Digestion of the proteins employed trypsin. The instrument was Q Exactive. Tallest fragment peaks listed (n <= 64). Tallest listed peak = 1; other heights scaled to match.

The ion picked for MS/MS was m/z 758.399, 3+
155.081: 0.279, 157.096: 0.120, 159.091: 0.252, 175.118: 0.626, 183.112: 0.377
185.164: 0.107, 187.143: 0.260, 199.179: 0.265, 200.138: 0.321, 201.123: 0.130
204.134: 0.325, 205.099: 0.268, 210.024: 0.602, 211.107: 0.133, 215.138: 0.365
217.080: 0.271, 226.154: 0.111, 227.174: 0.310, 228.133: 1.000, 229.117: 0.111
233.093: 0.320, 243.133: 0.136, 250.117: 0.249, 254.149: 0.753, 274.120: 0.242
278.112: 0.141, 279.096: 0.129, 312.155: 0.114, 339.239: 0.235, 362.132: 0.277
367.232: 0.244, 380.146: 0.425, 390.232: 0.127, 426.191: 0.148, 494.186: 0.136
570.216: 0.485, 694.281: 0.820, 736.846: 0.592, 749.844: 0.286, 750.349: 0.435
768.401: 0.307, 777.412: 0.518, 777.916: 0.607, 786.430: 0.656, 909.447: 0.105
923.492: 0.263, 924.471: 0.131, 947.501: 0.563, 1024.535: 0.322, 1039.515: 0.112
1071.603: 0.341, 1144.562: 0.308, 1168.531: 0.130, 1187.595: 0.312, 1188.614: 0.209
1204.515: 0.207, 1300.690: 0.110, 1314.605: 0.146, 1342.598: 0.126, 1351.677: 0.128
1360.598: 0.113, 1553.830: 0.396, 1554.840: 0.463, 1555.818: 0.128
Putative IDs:
1. INYDAIPSVIYTHPEVASVGK	0.90
Modified residues: none | Chemical formula: C104H161N25O32 | Explained intensity: 19% | Bond coverage: 8 of 20 | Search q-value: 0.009
Peaks accounted for:
ion	m/z
a2	200.138
y2	204.134
b2-17	211.107
b2	228.133
y4	390.232
y8	786.430
y9	923.492
y10	1024.535
y11	1187.595
y12	1300.690